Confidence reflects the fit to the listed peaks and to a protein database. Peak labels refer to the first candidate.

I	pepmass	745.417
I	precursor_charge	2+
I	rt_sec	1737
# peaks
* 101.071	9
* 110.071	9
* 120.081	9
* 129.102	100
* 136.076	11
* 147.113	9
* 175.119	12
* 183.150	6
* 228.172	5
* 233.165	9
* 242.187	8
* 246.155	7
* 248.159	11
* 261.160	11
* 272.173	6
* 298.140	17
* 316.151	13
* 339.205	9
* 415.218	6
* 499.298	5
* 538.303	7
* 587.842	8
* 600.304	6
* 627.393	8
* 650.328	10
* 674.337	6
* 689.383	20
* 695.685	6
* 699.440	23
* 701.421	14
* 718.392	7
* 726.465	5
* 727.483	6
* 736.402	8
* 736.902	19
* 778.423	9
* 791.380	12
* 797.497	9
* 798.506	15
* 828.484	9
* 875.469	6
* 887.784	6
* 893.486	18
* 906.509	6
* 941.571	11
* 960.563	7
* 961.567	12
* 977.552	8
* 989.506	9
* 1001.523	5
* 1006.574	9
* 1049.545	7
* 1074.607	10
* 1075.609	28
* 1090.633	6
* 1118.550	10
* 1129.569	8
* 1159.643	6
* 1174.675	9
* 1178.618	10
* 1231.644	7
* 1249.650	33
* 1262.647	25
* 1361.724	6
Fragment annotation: 101.071 (immonium Q), 129.102 (y1-H2O), 147.113 (y1), 228.172 (b2), 248.159 (y2), 339.205 (int PLQ), 699.440 (y6), 736.402 (precursor-H2O 2+), 736.902 (precursor-NH3 2+), 791.380 (b7), 828.484 (y7), 941.571 (y8), 1001.523 (b9), 1129.569 (b10), 1159.643 (y10), 1262.647 (y11), 1361.724 (y12)
Peptide candidates:
#1 KVCSMLEPLQITK: 0.90
Calculated monoisotopic mass: 1488.8044 Da
Matched intensity: 37%
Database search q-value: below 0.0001
Species: Akkermansia muciniphila
Precursor neutral mass: 1488.819 Da
Residues the ladder does not order: S4-M5, P8-L9

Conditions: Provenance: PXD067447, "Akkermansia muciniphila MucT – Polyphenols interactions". Sample: Akkermansia muciniphila ATCC BAA-835. Experimental condition: strain: MucT (ATCC BAA-835); material: cells; medium: basal medium; treatment: vehicle control; time: 12 h. Digest: trypsin. Acquisition: HCD on Orbitrap Exploris 480.